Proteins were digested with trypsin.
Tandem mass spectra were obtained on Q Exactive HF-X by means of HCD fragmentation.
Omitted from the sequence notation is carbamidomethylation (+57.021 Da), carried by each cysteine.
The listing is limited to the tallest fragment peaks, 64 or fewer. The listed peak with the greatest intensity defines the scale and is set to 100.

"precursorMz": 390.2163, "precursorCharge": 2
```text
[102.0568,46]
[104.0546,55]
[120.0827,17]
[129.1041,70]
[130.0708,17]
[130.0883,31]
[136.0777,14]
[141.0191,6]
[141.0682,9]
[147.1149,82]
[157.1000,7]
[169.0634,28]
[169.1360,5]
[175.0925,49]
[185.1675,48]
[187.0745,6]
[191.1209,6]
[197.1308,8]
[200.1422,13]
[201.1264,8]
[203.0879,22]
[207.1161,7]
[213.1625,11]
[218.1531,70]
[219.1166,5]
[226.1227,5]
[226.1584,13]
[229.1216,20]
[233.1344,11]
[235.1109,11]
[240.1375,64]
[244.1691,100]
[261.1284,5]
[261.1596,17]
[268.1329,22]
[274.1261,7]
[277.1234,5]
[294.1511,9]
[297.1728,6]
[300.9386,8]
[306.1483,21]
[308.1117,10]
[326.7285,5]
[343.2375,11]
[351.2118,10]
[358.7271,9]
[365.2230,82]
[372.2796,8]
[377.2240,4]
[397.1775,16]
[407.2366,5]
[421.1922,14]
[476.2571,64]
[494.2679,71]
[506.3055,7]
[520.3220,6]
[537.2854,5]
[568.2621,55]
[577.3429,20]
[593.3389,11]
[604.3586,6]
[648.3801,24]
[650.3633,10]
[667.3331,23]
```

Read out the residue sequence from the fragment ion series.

Converting the precursor at m/z 390.2163 (2+) to neutral mass gives 778.418 Da.

y series (read from the C-terminus; start 19.018, water plus a proton):
y1 147.1149: +128.0971 = K
y2 244.1691: +97.0542 = P
y3 343.2375: +99.0684 = V
y4 506.3055: +163.0680 = Y
y5 577.3429: +71.0374 = A
y6 648.3801: +71.0372 = A
Last y ion to MH+: 131.05 = M

b-ion ladder, read starting at the N-terminus, from a single proton (1.007):
b2 203.0879: +202.0806 = a gap that could be A + M, or T + T
b3 274.1261: +71.0382 = A

This spectrum was matched to MAAYVPK, which has a computed mass of 778.405 Da.

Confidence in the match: confident, 99%
Fragment ions: y1 +K (147.11), y2 +P (244.17), y3 +V (343.24), y4 +Y (506.31), y5 +A (577.34), y6 +A (648.38), b2 +MA (203.09), b3 +A (274.13), y1-H2O (129.10), y1-NH3 (130.09), y2-H2O (226.16), a2 (175.09), internal-AAY (306.15), immonium M (104.05), immonium Y (136.08)
Probable second peptide in the scan: EGVEFAK, 2+, precursor 390.20. Ions: b2 (187.07), y2 (218.15), y3 (365.22), y4 (494.27), y5 (593.34), y6 (650.36)